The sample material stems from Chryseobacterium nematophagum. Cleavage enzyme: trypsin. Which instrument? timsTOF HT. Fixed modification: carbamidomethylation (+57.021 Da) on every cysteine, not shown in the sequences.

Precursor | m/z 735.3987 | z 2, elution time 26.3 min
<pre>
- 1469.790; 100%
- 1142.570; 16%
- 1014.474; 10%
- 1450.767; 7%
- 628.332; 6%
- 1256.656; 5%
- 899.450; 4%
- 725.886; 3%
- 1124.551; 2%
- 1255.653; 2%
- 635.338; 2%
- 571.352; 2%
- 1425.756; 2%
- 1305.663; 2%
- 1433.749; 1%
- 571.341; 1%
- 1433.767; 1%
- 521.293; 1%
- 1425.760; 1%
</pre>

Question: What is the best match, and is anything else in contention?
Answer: TLIKN[Deamidated]YTNTATTK - 0.99

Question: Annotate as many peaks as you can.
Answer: 521.293 is y5 | 635.338 is y6 | 899.450 is y8 | 1014.474 is y9 | 1142.570 is y10 | 1255.653 is y11 | 628.332 is y11(2+) | 571.341 is b5 | 1124.551 is y10-H2O | 1305.663 is b12-H2O | 1469.790 is precursor

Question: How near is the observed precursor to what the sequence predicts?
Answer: Error in ppm: +3.8 (calculated m/z 735.3959).

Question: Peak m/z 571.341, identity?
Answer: m/z 571.341 is identified as b5, representing the first 5 residues (TLIKN), charge 1+.

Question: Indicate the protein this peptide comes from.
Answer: Peptidase M12A domain-containing protein (D1631_10495, A0A3M7THF3), residues 409 to 421; it is shared, with other genes numbering 1.